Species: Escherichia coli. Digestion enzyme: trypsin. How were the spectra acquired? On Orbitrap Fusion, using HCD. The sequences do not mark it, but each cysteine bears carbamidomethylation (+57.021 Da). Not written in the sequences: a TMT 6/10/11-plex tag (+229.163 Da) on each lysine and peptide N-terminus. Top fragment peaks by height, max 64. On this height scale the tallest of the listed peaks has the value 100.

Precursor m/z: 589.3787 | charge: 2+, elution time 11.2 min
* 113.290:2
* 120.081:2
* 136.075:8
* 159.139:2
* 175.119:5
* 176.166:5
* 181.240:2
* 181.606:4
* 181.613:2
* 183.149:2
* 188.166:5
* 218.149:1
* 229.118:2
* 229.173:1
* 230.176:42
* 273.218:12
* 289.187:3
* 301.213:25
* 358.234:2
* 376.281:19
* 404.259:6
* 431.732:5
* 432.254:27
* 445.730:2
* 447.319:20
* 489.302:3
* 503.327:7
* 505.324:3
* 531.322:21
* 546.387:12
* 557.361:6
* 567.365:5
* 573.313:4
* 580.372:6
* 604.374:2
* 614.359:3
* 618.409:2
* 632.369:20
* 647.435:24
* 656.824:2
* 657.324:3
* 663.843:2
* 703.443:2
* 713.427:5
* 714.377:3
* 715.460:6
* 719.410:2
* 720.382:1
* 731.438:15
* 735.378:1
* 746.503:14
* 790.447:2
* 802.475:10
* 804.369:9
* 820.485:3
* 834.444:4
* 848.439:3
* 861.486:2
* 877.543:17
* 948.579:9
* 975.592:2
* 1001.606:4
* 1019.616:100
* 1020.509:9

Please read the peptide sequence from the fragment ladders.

From precursor m/z 589.3787 and charge 2+, the neutral mass comes to 1176.743 Da.

y ladder (C-terminus first), start = water + proton (19.018):
y1 376.281: +357.263 = K(+229.16)
y2 447.319: +71.038 = A
y3 546.387: +99.068 = V
y4 647.435: +101.048 = T
y5 746.503: +99.068 = V
y6 877.543: +131.040 = M
Whole peptide (MH+) minus the last y ion: 300.21 = A with the terminal +229.16

b ladder, read from the N-terminal end, beginning with a proton (1.007):
b1 301.213: +300.206 = A with the terminal +229.16
b2 432.254: +131.041 = M
b3 531.322: +99.068 = V
b4 632.369: +101.047 = T
b5 731.438: +99.069 = V
b6 802.475: +71.037 = A
Beyond the last b ion, up to the whole peptide (MH+, less water): 357.26 = K(+229.16)

The assignment is AMVTVAK, and calculation gives its mass as 1176.731 Da.

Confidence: 99%
Peak labels:
273.218 a1+
301.213 b1+
376.281 y1+
404.259 a2+
432.254 b2+
447.319 y2+
503.327 a3+
531.322 b3+
546.387 y3+
580.372 parent-H2O++
604.374 a4+
614.359 b4-H2O+
632.369 b4+
647.435 y4+
703.443 a5+
713.427 b5-H2O+
731.438 b5+
746.503 y5+
802.475 b6+
877.543 y6+